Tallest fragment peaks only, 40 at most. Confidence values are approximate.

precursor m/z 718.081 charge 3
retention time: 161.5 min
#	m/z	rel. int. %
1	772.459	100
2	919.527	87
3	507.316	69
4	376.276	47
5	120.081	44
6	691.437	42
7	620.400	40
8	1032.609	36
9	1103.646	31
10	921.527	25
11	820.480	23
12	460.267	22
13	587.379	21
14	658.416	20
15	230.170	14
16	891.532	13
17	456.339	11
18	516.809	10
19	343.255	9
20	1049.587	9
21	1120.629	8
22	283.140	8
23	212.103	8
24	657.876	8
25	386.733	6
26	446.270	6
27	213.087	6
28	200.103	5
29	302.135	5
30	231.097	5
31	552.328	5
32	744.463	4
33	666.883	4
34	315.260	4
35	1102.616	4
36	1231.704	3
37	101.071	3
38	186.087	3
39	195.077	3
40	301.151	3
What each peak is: 376.276: y1 +K[TMT6plex]; 507.316: y2 +M; 620.400: y3 +L; 691.437: y4 +A; 820.480: y5 +E; 921.527: y6 +T; 1049.587: y7 +Q; 1120.629: y8 +A; 343.255: b1 +[TMT6plex]-I; 456.339: b2 +L; 587.379: b3 +M; 658.416: b4 +A; 772.459: b5 +N; 919.527: b6 +F; 1032.609: b7 +L; 1103.646: b8 +A; 1231.704: b9 +Q; 1102.616: y8-H2O; 315.260: a1; 744.463: a5; 891.532: a6; 186.087: internal AN; 200.103: internal AQ; 213.087: internal TE-H2O; 231.097: internal TE; 283.140: internal AQT-H2O; 301.151: internal AQT; 302.135: internal TEA; 101.071: Q immonium; 120.081: F immonium; 230.170: intact tag
ID: [TMT6plex]-ILMANFLAQTEALMK[TMT6plex]
Conf.: near certain
Could also be: -
Mods: a TMT 6/10/11-plex tag on the N-terminus and a TMT 6/10/11-plex tag on K15
Formula: C92[13C]8H168N20[15N]2O25S2
Calculated mass: 2151.2201 Da
Backbone bonds with an ion: 14 of 14

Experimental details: Source species: Felis catus. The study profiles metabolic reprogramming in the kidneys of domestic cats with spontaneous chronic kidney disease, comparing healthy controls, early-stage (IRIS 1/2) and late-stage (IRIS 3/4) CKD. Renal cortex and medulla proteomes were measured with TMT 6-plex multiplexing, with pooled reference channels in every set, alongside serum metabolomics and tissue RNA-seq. Recorded for this sample: material: kidney medulla. The peptides come from proteins digested with trypsin. Acquisition instrument: Orbitrap Fusion Lumos.